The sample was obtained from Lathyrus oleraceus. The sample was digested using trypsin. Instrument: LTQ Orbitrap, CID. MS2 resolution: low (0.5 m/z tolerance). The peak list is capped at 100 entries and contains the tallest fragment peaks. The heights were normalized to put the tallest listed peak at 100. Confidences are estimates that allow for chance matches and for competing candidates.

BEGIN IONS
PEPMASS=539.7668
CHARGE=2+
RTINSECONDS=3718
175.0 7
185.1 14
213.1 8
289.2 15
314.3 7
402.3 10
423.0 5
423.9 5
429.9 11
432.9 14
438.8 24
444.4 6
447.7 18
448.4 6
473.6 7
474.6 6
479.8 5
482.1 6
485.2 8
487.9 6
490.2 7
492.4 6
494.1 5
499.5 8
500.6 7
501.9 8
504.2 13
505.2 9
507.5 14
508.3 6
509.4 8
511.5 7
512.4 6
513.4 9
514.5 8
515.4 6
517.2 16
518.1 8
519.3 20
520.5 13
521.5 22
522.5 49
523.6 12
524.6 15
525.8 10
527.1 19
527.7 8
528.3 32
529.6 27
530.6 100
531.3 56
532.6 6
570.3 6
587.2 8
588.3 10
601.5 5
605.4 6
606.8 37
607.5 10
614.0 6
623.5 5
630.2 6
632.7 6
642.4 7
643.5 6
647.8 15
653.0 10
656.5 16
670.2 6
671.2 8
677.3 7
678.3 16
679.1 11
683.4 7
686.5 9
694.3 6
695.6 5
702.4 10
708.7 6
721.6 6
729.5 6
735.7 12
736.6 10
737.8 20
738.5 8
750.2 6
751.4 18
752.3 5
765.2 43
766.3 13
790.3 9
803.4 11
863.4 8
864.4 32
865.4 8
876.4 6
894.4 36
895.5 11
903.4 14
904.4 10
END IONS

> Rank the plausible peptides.
ALESEM[Oxidation]LNR, probability 90%

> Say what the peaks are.
  175.0 y1+
  185.1 b2+
  289.2 y2+
  314.3 b3+
  402.3 y3+
  447.7 y7++
  530.6 precursor-H2O++
  677.3 b6+
  678.3 y5+
  765.2 y6+
  766.3 y6+ M+1
  894.4 y7+
  895.5 y7+ M+1

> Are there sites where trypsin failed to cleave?
No, none.